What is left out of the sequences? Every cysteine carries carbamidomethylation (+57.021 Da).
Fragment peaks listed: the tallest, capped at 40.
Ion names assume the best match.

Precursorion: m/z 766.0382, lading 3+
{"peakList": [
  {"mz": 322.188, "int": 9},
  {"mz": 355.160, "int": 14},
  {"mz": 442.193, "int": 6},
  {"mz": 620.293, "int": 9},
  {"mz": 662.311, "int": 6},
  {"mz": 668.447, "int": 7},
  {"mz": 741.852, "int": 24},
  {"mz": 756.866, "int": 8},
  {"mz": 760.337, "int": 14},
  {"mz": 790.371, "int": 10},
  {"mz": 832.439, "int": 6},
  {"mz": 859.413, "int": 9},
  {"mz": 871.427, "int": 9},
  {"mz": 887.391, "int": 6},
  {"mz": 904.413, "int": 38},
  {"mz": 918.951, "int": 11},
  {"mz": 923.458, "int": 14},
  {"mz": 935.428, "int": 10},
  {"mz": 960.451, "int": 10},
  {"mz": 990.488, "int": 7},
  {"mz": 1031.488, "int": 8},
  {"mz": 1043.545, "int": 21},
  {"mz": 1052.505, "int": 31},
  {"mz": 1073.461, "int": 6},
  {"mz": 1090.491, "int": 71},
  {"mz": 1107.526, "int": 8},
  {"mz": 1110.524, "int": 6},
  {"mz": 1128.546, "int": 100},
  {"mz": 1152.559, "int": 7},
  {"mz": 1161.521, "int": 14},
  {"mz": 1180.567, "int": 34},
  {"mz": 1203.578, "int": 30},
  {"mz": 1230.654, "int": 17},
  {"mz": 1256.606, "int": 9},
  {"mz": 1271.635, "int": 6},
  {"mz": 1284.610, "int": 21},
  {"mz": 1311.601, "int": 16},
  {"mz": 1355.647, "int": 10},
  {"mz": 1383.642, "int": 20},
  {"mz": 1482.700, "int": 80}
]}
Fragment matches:
m/z 322.188: y2+ +FR
m/z 760.337: y6+
m/z 859.413: y7+ +V
m/z 960.451: y8+ +T
m/z 1031.488: y9+ +A
m/z 1128.546: y10+ +P
m/z 1256.606: y11+ +Q
m/z 1482.700: y13+ +PE
m/z 741.852: y13++
m/z 918.951: y17++
m/z 1110.524: y10-H2O+
m/z 620.293: y11-NH3++
m/z 355.160: b4-H2O+
m/z 442.193: b5-H2O+
Putative IDs:
#1 [Acetyl]-SAATSPSGLPEQPATVHADDFR | 90%
Calculated monoisotopic mass: 2295.0768 Da | Share of listed intensity explained: 42% | Bond coverage: 9 of 21 | Observed mass: 2295.093 Da | Order taken from the database: S1-S5, P6-L9, P10-E11, H17-D20, F21-R22

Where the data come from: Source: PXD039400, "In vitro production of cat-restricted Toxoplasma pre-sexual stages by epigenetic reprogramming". Organisms in this study: Homo sapiens and Toxoplasma gondii RH. The sample: strain: RH AP2XII-1 mAID / AP2XI-2 mAID; material: infected human foreskin fibroblast cells; genotype: AP2XII-1 and AP2XI-2 conditional double knockdown (auxin-inducible degron); treatment: indole-3-acetic acid (AP2 depletion); time: 48 h; medium: DMEM with 10% fetal bovine serum. Peptides were generated by digestion with trypsin. The mass spectrometer used for acquisition was Q Exactive HF.